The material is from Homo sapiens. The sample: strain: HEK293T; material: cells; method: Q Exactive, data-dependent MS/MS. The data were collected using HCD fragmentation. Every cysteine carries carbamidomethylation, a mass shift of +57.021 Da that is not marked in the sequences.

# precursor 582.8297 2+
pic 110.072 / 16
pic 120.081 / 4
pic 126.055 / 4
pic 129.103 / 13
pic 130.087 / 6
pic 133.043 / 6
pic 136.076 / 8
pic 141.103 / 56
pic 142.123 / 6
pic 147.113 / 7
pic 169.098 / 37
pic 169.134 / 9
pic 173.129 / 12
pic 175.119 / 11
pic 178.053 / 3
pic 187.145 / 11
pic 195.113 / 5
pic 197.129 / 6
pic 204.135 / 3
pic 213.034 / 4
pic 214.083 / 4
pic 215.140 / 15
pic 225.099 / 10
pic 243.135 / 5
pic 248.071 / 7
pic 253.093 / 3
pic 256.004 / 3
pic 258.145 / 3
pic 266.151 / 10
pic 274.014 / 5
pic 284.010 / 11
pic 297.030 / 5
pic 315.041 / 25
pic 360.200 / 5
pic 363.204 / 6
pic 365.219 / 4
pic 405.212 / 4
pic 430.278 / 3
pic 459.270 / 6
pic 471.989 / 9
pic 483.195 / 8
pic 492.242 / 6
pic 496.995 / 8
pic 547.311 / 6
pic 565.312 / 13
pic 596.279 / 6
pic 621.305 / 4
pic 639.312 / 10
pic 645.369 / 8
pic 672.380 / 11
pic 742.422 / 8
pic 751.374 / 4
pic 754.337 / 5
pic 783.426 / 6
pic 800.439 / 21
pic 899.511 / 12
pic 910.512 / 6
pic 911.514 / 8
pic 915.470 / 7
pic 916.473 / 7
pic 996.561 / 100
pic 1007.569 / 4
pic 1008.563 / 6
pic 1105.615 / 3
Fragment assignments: y(1) +R 175.12, y(4) +ALA 430.28, y(6) +NQ 672.38, y(7) +Q 800.44, y(8) +V 899.51, y(9) +P 996.56, y(10)(2+) +P 547.31, b(2) +AP 169.10, b(3) +P 266.15, b(4) +V 365.22, a(2) 141.10, int. PV-28 169.13, int. PP 195.11, int. PV 197.13
Likeliest peptide: APPVQNQALAR
Reliability: almost certain, 99%
Modified residues: none; Theoretical neutral mass: 1163.6411 Da; Share of listed intensity explained: 45%; Cleavages seen: 7 of 10; Protein: Testin (TES, Q9UGI8); Protein positions: 114-124